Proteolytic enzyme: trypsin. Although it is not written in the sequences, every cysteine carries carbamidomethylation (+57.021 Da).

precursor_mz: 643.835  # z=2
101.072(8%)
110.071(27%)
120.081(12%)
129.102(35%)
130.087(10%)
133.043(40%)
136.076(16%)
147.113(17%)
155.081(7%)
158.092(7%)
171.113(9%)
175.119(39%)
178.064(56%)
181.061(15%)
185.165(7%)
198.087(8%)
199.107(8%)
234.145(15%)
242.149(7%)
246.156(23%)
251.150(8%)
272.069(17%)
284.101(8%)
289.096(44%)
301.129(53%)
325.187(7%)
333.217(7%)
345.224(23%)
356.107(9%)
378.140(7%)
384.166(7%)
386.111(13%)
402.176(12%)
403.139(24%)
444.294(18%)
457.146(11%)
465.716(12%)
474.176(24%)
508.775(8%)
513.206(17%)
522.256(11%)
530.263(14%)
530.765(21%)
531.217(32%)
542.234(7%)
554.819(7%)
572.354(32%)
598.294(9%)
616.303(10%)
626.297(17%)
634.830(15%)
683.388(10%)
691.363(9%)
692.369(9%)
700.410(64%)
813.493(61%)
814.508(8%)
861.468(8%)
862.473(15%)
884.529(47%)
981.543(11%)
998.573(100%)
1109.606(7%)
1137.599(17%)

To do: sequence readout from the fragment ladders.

The precursor m/z of 643.835 at charge 2+ translates to a neutral mass of 1285.655 Da.

Starting from water plus a proton (19.018), the y series reads from the C-terminus:
y1 175.119: +156.101 = R
y2 246.156: +71.037 = A
y3 345.224: +99.068 = V
y4 444.294: +99.070 = V
y5 572.354: +128.060 = Q
y6 700.410: +128.056 = Q
y7 813.493: +113.083 = L/I
y8 884.529: +71.036 = A
y9 998.573: +114.044 = N
From the last y ion up to MH+: 288.09 = a mass that would fit C(+57.02) + Q

b-ion ladder, read starting at the N-terminus, from a single proton (1.007):
b2 289.096: +288.089 = a mass that would fit C(+57.02) + Q
b3 403.139: +114.043 = N
b4 474.176: +71.037 = A

What the steps support is <288.089>NALQQVVAR; they leave the rest open. Leu and Ile weigh the same, so both are written L.

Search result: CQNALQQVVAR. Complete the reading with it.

288.089 = C[Carbamidomethyl]Q (calculated 288.089)
Calculated mass 1285.656 Da; observed 1285.655 Da.

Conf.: 99%
Peaks accounted for: 101.07 imm. Q, 133.04 a1+, 158.09 y1-NH3+, 171.11 internal VA, 175.12 y1+, 242.15 internal LQ, 246.16 y2+, 272.07 b2-NH3+, 289.10 b2+, 345.22 y3+, 386.11 b3-NH3+, 403.14 b3+, 444.29 y4+, 457.15 b4-NH3+, 474.18 b4+, 572.35 y5+, 634.83 parent-H2O++, 683.39 y6-NH3+, 700.41 y6+, 813.49 y7+, 884.53 y8+, 981.54 y9-NH3+, 998.57 y9+, 1109.61 y10-NH3+